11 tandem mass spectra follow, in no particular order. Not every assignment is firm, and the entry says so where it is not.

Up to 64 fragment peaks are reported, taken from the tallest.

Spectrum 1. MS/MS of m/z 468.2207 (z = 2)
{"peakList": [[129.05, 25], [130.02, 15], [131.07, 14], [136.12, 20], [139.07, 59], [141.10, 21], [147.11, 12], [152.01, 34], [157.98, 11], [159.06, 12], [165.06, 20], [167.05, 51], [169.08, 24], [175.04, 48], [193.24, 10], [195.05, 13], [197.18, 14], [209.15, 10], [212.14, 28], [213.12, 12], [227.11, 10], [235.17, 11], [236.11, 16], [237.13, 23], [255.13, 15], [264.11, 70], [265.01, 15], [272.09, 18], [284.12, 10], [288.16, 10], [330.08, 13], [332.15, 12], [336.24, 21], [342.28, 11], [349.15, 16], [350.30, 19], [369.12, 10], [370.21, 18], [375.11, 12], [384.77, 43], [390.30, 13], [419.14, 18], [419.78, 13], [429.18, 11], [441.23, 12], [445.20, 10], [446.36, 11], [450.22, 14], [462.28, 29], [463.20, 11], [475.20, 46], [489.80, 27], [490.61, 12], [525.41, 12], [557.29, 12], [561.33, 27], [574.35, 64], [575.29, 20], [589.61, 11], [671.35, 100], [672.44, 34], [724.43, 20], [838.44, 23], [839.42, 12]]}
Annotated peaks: b2-H3PO4 (167.05); y1 (175.04); a2 (237.13); b3-H3PO4 (264.11); y2-NH3 (272.09); y6++ (336.24); y3-H2O (370.21); y7++ (384.77); b5-H3PO4 (450.22); y4 (475.20); y5 (574.35); y5 isotope (575.29); y6 (671.35); y6 isotope (672.44)
First choice: S(ph)PPVSVNR, near certain, 99%
Formula: C36H63N12O15P
Protein match: Treacle protein (Tcof1, O08784)

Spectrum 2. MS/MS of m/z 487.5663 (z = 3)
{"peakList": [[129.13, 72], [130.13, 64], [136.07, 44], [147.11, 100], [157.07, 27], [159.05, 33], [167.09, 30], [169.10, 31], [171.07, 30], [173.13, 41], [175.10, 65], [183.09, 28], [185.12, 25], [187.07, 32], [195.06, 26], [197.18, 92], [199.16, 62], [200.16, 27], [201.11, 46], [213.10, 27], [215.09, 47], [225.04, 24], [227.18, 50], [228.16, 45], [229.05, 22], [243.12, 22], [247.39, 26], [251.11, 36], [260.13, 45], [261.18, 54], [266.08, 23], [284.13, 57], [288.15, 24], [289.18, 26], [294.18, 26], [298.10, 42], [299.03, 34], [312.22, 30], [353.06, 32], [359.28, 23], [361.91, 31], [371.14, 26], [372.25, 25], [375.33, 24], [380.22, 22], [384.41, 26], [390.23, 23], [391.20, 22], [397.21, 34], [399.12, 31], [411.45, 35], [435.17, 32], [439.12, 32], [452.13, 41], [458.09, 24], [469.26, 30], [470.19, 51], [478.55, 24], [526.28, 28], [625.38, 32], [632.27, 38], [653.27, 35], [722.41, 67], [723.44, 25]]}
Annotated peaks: y1 (147.11); a2 (215.09); b2-H2O (225.04); b2 (243.12); y2-H2O (266.08); y2 (284.13); y6++ (361.91); y3-NH3 (380.22); y3 (397.21); y7++ (452.13); y4 (526.28); y5 (625.38); y6 (722.41); y6 isotope (723.44)
First choice: EIMSPT(ph)PVELHK, toss-up, 50%; alternatively EIMS(ph)PTPVELHK, toss-up, 45%
The fragments leave the site open.
Protein match: Glutamate receptor-interacting protein 1 (Grip1, Q925T6)

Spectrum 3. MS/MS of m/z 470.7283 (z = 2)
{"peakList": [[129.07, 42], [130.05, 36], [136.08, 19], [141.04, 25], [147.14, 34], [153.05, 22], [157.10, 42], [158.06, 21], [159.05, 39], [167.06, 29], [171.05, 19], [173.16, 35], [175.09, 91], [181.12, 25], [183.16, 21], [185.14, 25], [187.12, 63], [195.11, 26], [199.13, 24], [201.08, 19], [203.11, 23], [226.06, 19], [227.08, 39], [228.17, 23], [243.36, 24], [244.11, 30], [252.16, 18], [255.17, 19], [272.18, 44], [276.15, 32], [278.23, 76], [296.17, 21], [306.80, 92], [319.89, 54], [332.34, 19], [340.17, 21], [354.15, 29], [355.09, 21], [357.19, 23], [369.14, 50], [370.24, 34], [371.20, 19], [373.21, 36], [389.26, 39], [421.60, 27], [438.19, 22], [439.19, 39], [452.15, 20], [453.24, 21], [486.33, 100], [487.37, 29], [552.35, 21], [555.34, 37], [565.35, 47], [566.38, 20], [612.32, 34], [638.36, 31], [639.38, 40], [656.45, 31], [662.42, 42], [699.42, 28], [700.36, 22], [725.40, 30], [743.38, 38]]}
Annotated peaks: y1-H2O (157.10); a2 (159.05); y1 (175.09); b2 (187.12); y2 (276.15); b4-H3PO4 (357.19); y3 (389.26); y4 (486.33); y4 isotope (487.37); b5 (552.35); y5-H3PO4 (555.34); y6-H3PO4 (656.45); y7-H3PO4 (743.38)
First choice: VSTS(ph)PLTR, very likely, 85%; alternatively VST(ph)SPLTR, long shot, 10%; alternatively VS(ph)TSPLTR, long shot, 5%
The fragments leave the site open.
Formula: C36H66N11O16P
Protein match: Thioredoxin-related transmembrane protein 2 (Tmx2, Q9D710)

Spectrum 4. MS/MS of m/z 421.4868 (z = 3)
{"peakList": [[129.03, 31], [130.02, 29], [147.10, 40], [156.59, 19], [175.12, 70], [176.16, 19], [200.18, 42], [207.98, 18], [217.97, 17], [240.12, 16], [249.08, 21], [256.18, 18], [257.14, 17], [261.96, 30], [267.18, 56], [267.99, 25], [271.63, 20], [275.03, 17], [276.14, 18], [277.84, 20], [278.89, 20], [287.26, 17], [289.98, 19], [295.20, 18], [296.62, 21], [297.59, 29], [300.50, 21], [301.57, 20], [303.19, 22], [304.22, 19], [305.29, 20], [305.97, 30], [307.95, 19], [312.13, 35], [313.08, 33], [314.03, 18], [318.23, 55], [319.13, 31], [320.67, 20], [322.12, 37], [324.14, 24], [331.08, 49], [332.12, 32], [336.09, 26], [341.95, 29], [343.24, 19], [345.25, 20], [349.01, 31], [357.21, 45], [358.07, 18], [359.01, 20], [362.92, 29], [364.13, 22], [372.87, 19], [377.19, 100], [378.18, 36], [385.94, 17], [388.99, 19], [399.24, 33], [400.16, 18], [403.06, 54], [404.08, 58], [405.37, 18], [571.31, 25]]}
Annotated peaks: y1 (175.12); b2 (267.18); y2 (312.13); b3-H3PO4 (336.09); parent-H3PO4+++ (388.99); y3 (399.24); y5 (571.31)
First choice: HES(ph)EEGDSHR, near certain, 98%
Formula: C45H68N17O24P
Protein match: Pre-mRNA 3'-end-processing factor FIP1 (Fip1l1, Q9D824)

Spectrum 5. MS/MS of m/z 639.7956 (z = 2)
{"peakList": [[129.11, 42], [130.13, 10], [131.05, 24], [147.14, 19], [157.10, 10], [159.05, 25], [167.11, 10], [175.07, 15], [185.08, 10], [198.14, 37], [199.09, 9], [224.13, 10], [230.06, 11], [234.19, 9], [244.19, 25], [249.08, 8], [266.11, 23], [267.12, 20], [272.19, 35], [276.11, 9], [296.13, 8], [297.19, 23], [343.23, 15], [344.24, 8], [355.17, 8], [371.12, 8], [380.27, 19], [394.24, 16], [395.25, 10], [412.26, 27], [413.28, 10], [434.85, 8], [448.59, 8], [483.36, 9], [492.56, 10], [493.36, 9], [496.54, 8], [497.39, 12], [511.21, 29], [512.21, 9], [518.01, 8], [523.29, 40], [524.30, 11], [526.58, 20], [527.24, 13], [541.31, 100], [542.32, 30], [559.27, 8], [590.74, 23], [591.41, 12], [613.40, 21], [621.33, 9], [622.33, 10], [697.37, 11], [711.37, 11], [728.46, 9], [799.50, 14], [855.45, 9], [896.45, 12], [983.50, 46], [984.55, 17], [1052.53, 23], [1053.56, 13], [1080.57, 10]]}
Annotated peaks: y1-H2O (157.10); y1 (175.07); b2-H3PO4 (198.14); y2 (276.11); b2 (296.13); y8-H2O++ (434.85); y9++ (492.56); parent-H3PO4++ (590.74); y5 (613.40); y6-NH3 (711.37); y6 (728.46); y7 (799.50); y9 (983.50); y9 isotope (984.55); y10-H3PO4 (1052.53); y10-H3PO4 isotope (1053.56)
First choice: KS(ph)PSADSIHTR, near certain, 98%
Formula: C49H84N17O21P
Protein match: Phosphatidylinositide phosphatase SAC2 (Inpp5f, Q8CDA1)

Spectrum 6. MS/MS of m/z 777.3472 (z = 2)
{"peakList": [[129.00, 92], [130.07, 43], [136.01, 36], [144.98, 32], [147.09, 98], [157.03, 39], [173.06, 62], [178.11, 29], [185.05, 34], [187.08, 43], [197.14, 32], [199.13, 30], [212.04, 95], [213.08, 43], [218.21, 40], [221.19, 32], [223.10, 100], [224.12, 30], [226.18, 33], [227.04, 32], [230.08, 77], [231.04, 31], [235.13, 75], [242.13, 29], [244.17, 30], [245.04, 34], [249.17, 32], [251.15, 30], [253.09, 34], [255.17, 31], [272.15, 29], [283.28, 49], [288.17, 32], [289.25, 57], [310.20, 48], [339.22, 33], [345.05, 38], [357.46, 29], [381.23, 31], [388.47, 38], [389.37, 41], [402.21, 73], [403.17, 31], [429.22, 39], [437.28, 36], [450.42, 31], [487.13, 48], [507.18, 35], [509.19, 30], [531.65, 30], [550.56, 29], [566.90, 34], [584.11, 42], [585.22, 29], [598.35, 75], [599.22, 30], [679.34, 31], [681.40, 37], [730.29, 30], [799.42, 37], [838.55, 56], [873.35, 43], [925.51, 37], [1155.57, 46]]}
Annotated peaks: b2 (129.00); y1 (147.09); b3-H2O (212.04); y2 (218.21); b3 (230.08); y3-NH3 (272.15); y3 (289.25); y4 (402.21); y6 (598.35); y6 isotope (599.22); y11-H3PO4 (925.51); y13-H3PO4 (1155.57)
First choice: GATADDSGGGS(ph)PVLAAK, likely, 75%; alternatively GATADDS(ph)GGGSPVLAAK, long shot, 20%
The fragments leave the site open.
Protein match: Formin-2 (Fmn2, Q9JL04)

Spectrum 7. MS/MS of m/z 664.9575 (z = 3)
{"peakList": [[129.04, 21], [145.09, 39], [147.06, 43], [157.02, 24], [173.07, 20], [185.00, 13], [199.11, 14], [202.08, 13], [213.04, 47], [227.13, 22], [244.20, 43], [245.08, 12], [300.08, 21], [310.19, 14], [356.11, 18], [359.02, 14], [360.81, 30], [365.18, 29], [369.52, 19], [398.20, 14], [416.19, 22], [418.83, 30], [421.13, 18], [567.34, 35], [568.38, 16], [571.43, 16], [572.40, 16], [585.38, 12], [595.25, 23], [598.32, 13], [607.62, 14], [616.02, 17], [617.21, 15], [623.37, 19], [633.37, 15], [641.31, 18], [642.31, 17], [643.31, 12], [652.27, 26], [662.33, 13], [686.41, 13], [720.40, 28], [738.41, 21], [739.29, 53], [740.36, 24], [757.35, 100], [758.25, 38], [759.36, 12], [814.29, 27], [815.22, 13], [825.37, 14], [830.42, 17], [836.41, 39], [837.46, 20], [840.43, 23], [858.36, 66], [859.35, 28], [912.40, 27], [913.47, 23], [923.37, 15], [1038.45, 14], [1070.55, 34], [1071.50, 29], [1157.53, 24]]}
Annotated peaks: a2 (145.09); y1 (147.06); b2 (173.07); y2-NH3 (227.13); y2 (244.20); b4-H2O (398.20); b4 (416.19); y8++ (418.83); y5 (595.25); y7-H3PO4 (641.31); y6 (652.27); b13-H2O++ (662.33); y8-H3PO4 (738.41); y7 (739.29); b7 (757.35); b7 isotope (758.25); y9-H3PO4 (825.37); a8 (830.42); y8 (836.41); y8 isotope (837.46); b8-H2O (840.43); b8 (858.36); b8 isotope (859.35); y9 (923.37); y10 (1038.45); b10 (1070.55); b10 isotope (1071.50); b11 (1157.53)
First choice: TASRPEDTPDSPSGPSS(ph)PK, very likely, 85%; alternatively TASRPEDTPDSPSGPS(ph)SPK, long shot, 10%
The fragments leave the site open.
Formula: C78H126N23O36P
Protein match: F-actin-uncapping protein LRRC16A (Carmil1, Q6EDY6)

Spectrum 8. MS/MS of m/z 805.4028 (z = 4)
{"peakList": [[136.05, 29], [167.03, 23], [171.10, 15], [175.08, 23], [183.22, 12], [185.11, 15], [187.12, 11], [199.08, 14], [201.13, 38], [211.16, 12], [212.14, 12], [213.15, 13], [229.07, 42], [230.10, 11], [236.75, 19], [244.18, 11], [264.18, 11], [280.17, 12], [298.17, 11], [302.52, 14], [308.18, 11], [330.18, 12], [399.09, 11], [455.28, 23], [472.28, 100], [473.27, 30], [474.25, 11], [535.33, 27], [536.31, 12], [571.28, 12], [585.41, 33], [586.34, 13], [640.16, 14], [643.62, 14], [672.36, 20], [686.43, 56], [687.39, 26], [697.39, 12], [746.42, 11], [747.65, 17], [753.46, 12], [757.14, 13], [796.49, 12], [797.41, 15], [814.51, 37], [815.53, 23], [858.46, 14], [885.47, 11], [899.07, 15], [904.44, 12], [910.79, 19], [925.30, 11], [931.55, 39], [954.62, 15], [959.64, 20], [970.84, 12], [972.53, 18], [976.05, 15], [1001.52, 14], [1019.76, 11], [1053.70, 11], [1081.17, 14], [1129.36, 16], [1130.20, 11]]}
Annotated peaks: no ion series assigned
First choice: none found

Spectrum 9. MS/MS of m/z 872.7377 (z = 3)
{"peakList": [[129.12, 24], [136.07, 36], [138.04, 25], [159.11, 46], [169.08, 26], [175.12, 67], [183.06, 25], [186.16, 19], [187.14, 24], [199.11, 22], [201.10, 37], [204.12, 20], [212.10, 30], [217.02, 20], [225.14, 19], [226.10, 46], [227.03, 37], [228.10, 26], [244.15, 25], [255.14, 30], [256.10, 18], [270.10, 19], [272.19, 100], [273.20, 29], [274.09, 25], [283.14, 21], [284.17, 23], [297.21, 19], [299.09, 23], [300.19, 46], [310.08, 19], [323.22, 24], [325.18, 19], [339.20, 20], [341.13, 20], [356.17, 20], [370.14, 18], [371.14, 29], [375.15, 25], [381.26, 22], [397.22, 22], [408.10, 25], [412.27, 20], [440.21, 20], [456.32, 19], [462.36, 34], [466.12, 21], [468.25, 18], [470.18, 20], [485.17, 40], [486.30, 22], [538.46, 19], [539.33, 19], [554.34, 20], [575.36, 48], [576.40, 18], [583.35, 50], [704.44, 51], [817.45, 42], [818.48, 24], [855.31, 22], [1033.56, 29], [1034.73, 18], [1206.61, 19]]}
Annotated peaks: no ion series assigned
First choice: no peptide assigned

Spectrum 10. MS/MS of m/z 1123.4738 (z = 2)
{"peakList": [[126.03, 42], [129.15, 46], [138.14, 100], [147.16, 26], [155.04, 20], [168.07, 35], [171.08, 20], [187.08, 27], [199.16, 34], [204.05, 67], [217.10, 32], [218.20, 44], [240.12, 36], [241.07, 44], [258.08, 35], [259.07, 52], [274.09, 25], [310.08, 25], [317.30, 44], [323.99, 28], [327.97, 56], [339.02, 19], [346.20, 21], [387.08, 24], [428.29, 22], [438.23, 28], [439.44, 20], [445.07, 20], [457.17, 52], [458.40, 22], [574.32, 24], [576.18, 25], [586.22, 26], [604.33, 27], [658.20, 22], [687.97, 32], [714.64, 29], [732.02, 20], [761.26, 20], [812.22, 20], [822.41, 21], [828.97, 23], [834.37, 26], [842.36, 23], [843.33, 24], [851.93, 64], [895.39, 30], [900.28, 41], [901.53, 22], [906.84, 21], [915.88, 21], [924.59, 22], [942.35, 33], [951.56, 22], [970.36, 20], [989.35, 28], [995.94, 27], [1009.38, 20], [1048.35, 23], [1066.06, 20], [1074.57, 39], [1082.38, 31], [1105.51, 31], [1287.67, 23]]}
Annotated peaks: y1-H2O (129.15); y1 (147.16); b2-H2O (199.16); b2 (217.10); y2 (218.20); y3 (317.30); b3 (346.20); y4-NH3 (428.29); y4 (445.07); b4-H2O (457.17); y5 (574.32); a5 (576.18); b5-H2O (586.22); b5 (604.33); b7-H2O (843.33); b15-H3PO4++ (851.93); y9-H3PO4 (900.28); b16-H3PO4++ (915.88); b8 (989.35)
First choice: ESEEEEKKEES(ph)AGEEQVAK selected as M+1, near certain, 99%
Formula: C87H142N23O44P
Protein match: Neurofilament light polypeptide (Nefl, P08551)

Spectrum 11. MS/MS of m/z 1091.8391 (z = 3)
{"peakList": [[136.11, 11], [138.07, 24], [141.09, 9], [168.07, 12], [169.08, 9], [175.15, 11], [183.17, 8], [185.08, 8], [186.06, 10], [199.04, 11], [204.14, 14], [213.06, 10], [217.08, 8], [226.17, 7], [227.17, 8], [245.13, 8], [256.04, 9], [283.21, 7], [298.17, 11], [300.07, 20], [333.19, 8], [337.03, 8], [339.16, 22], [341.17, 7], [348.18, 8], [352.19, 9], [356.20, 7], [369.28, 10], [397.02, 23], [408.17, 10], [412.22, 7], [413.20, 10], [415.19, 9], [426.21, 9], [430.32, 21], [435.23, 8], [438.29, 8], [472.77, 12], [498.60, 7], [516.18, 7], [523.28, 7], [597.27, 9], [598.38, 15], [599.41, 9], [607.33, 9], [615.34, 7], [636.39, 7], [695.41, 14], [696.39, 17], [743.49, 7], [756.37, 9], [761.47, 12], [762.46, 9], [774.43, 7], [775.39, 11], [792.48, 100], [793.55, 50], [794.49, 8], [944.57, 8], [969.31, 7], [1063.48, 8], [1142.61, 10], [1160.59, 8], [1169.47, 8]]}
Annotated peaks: no ion series assigned
First choice: no reliable match

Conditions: The sample originates from Mus musculus. MS used: Orbitrap Fusion Lumos. MS2 resolution: low (0.5 m/z tolerance).